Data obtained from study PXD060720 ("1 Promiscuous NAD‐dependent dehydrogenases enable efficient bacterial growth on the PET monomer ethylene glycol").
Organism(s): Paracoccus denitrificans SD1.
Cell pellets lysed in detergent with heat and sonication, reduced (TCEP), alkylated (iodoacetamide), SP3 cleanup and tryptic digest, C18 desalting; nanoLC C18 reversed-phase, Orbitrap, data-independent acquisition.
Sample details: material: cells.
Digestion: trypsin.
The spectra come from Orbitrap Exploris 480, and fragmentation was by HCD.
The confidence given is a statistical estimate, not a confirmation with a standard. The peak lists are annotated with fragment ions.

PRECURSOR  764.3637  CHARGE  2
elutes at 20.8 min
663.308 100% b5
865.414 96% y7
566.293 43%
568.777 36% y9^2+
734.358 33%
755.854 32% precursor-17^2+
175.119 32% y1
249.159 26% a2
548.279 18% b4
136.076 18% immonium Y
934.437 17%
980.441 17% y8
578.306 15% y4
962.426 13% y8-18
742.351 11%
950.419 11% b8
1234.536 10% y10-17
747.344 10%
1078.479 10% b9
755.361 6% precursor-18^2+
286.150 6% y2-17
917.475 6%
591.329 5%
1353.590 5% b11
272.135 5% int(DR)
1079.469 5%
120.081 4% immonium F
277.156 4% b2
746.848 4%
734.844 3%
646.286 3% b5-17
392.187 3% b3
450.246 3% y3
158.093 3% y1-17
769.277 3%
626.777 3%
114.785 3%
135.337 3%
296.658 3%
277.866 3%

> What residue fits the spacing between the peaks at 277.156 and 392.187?
The difference is 115.031, which corresponds to aspartate (D), residue mass 115.027.

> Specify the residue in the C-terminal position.
Residue: arginine (R).

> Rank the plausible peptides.
1) YIDRDGTEQFQR (prob. 99%)